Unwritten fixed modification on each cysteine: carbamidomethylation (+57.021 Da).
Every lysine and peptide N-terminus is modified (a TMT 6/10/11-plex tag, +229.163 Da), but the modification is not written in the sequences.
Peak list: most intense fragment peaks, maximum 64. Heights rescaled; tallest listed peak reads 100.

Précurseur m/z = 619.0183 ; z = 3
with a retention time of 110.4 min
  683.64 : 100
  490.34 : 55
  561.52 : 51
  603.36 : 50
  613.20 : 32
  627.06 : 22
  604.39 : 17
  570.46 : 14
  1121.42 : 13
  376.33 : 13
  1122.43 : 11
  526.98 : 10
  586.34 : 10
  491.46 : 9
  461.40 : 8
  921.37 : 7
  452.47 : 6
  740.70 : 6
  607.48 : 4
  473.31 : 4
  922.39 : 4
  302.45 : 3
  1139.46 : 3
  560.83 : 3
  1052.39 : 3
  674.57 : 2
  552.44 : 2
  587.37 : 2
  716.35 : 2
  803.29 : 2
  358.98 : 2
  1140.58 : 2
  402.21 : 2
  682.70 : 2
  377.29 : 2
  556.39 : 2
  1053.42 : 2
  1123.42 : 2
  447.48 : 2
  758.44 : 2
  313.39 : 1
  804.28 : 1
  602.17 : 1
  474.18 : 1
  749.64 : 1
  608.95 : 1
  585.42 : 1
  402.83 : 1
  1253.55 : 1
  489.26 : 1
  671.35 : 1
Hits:
1. NLVDSYMSIINK, 0.99
Modifications: only the fixed ones
Chemical formula: C77[13C]8H141N17[15N]2O24S
Cleavages seen: 6 of 11
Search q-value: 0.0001
From protein: Dynamin-3 (Dnm3, Q8BZ98)
Protein's organism: Mus musculus
Measured neutral mass: 1854.033 Da
Peak annotations: 376.33 = y1, 490.34 = y2, 603.36 = y3, 716.35 = y4, 803.29 = y5, 402.21 = y5 2+, 921.37 = b6, 461.40 = b6 2+, 1052.39 = b7, 526.98 = b7 2+, 1139.46 = b8, 570.46 = b8 2+, 627.06 = b9 2+, 683.64 = b10 2+, 473.31 = y2-NH3, 586.34 = y3-NH3, 1121.42 = b8-H2O, 561.52 = b8-H2O 2+, 613.20 = precursor-H2O 3+, 377.29 = y1 isotope, 474.18 = y2-NH3 isotope, 491.46 = y2 isotope, 587.37 = y3-NH3 isotope, 604.39 = y3 isotope, 922.39 = b6 isotope, 1053.42 = b7 isotope, 1122.43 = b8-H2O isotope, 1140.58 = b8 isotope

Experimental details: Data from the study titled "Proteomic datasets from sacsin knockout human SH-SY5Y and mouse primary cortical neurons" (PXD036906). The specimen is from Mus musculus. The protease used was trypsin. The fragments were produced by CID. Fragment masses are of low resolution, good to about 0.5 m/z.